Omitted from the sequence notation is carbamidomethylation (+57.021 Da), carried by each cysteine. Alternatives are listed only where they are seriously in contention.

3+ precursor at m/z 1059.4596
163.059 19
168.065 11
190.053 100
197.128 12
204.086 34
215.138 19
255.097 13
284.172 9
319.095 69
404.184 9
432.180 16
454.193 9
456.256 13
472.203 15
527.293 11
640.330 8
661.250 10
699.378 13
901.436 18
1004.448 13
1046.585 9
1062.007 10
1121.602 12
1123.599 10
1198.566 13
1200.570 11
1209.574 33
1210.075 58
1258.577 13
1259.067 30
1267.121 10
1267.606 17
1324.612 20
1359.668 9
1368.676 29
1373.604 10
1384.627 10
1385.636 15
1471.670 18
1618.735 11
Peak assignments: b1+ (190.053), b2-CH4SO+ (255.097), y2+ (284.172), b2+ (319.095), a3+ (404.184), b3+ (432.180), y4+ (456.256), ELND internal (472.203), y5+ (527.293), b5+ (661.250), y7+ (699.378), y9+ (901.436), y20-H3PO4++ (1004.448), y12-H3PO4+ (1198.566), y24-H3PO4++ (1209.574), y24-H3PO4++ 13C (1210.075), y14-H3PO4+ (1384.627), y14-H3PO4+ 13C (1385.636), y15-H3PO4+ (1471.670), y16-H3PO4+ (1618.735)
Peptide matches:
1. [Acetyl]-M[Oxidation]ELNDPSIISSSQFSGELS[Phospho]DSDTAAATHK, probability 0.90
Mods: acetylation on the N-terminus, oxidation on M1 and phosphorylation on S19
Precursor error: +0.9 ppm
Share of listed intensity explained: 61%
Backbone bonds with an ion: 9 of 28

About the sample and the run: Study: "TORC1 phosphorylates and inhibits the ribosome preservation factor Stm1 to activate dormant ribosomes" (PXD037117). Species listed for the study: Saccharomyces cerevisiae and Homo sapiens. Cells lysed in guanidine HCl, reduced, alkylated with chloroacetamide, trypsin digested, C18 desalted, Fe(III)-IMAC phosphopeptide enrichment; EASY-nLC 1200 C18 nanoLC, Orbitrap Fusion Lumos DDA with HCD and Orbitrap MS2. Recorded for this sample: extract: phosphopeptides (Fe(III)-IMAC enrichment). Source instrument: Orbitrap Fusion Lumos.